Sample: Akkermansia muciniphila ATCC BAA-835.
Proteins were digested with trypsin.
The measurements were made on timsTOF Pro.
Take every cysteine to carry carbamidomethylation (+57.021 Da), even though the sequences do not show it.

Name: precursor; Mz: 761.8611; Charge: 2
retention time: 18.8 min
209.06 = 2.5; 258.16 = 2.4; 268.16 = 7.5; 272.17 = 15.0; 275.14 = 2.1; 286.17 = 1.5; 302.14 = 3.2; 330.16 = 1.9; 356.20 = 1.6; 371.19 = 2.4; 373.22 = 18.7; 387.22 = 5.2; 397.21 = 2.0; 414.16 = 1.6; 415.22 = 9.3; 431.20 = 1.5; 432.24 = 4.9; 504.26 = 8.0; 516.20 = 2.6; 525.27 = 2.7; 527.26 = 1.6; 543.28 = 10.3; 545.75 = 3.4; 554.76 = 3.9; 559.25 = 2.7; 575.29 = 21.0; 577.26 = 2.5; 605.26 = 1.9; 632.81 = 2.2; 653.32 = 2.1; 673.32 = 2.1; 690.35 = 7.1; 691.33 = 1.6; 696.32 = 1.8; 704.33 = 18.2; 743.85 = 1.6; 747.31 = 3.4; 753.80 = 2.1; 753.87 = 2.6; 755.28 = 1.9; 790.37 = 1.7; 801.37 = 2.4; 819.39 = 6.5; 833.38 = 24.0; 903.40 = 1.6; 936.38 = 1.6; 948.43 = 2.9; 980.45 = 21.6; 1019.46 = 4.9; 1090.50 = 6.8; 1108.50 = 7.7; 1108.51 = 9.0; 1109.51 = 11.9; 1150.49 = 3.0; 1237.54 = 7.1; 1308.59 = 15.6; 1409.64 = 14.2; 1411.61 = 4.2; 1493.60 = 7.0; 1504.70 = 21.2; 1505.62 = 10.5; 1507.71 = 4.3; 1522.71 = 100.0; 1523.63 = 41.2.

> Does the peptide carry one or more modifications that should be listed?
No, nothing to report.

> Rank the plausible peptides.
LTAEQFEEAMTPR
Est. probability: 0.99

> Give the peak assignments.
268.16 is b(3)-H2O, 272.17 is y(2), 286.17 is b(3), 373.22 is y(3), 387.22 is a(4), 397.21 is b(4)-H2O, 415.22 is b(4), 504.26 is y(4), 525.27 is b(5)-H2O, 543.28 is b(5), 545.75 is y(9)-H2O++, 554.76 is y(9)++, 575.29 is y(5), 673.32 is b(6)-NH3, 690.35 is b(6), 696.32 is y(12)-H2O++, 704.33 is y(6), 801.37 is b(7)-H2O, 819.39 is b(7), 833.38 is y(7), 948.43 is b(8), 980.45 is y(8), 1019.46 is b(9), 1090.50 is y(9)-H2O, 1108.51 is y(9), 1109.51 is y(9) isotope, 1150.49 is b(10), 1237.54 is y(10), 1308.59 is y(11), 1409.64 is y(12), 1522.71 is prec

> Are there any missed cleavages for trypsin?
The peptide contains none.

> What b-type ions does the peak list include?
b3, b4, b5, b6, b7, b8, b9 and b10.

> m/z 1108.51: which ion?
m/z 1108.51 is due to y(9), that is, the last 9 residues (QFEEAMTPR), charge 1+.